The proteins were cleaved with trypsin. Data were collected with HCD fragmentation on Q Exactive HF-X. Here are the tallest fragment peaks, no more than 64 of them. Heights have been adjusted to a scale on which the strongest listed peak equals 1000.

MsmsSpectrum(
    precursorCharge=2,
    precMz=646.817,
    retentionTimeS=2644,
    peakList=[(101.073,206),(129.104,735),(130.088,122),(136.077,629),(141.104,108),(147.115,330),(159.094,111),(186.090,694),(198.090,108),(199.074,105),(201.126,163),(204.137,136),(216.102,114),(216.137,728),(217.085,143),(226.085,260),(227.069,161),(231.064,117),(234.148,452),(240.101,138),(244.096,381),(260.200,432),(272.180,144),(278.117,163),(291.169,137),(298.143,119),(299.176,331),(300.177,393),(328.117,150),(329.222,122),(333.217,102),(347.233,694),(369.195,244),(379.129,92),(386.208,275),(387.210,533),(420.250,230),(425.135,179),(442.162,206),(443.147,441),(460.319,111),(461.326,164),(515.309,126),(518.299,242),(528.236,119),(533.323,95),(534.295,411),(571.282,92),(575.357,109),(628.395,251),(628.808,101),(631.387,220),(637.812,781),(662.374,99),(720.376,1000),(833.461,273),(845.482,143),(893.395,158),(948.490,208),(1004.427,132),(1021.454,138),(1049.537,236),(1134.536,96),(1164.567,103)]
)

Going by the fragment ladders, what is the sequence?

Precursor (2+) at m/z 646.817: neutral mass 1291.619 Da.

Here is the y series, read from the C-terminus and starting from water plus a proton (19.018):
y1 147.115: +128.097 = K
y2 234.148: +87.033 = S
y3 333.217: +99.069 = V
y4 420.250: +87.033 = S
y5 534.295: +114.045 = N
y6 720.376: +186.081 = W
y7 833.461: +113.085 = L/I
y8 948.490: +115.029 = D
y9 1049.537: +101.047 = T
y10 1164.567: +115.030 = D
What is left from the last y ion to MH+: 128.06 = Q

With a calculated mass of 1291.604 Da, QDTDIWNSVSK is the matched peptide. The mass differences alone cannot distinguish L from I.

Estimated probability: 99%
Labelled peaks:
101.073 → a1
129.104 → y1-H2O
130.088 → y1-NH3
147.115 → y1
159.094 → imm(W)
199.074 → int(DT-H2O)
216.102 → a2
216.137 → y2-H2O
217.085 → int(DT)
226.085 → b2-H2O
227.069 → b2-NH3
234.148 → y2
244.096 → b2
272.180 → int(IW-CO)
300.177 → int(IW)
328.117 → b3-NH3
333.217 → y3
420.250 → y4
442.162 → b4-H2O
443.147 → b4-NH3
534.295 → y5
637.812 → precursor-H2O^2
720.376 → y6
833.461 → y7
948.490 → y8
1049.537 → y9
1164.567 → y10